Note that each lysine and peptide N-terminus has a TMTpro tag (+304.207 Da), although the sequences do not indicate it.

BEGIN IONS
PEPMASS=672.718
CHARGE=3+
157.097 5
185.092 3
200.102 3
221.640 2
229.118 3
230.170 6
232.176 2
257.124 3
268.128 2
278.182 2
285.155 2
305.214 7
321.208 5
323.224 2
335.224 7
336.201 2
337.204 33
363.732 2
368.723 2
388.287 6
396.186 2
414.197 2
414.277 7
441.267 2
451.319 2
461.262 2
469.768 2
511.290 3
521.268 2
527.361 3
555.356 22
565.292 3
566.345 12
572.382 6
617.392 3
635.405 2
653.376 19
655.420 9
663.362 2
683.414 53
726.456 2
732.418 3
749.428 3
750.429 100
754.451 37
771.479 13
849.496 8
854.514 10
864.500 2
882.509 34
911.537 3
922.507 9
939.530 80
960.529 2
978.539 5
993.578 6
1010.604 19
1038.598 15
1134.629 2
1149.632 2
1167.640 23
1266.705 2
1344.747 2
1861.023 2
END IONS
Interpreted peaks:
  157.097 int GV
  185.092 int PS
  200.102 int QA
  221.640 b1²⁺
  229.118 int VE
  257.124 int AQG
  278.182 b2²⁺
  285.155 int QGV
  305.214 tag ion
  368.723 b4-H2O²⁺
  414.197 int QGVE
  414.277 a1
  461.262 b6-H2O²⁺
  511.290 b7-NH3²⁺
  527.361 a2
  555.356 b2
  566.345 y2
  617.392 int PSK
  653.376 y3
  655.420 a3
  683.414 b3
  726.456 a4
  732.418 y4-H2O
  750.429 y4
  754.451 b4
  849.496 y5
  854.514 a5
  864.500 b5-H2O
  882.509 b5
  911.537 a6
  922.507 b6-NH3
  939.530 b6
  960.529 y6-H2O
  978.539 y6
  1010.604 a7
  1038.598 b7
  1134.629 y8
  1149.632 b8-H2O
  1167.640 b8
  1266.705 b9
Candidates, best first:
1) HLQAQGVEVPSKD, probability 99%
Modifications: only the fixed ones
Cleavages seen: 11 of 12
Taxon: Mus musculus

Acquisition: Sampled organism(s): Mus musculus. Sample details: strain: C57BL/6J; genotype: wild type; mixed in run: ages 6, 15, 24 and 30 months. The proteins were cleaved with trypsin. Source instrument: Orbitrap Fusion Lumos.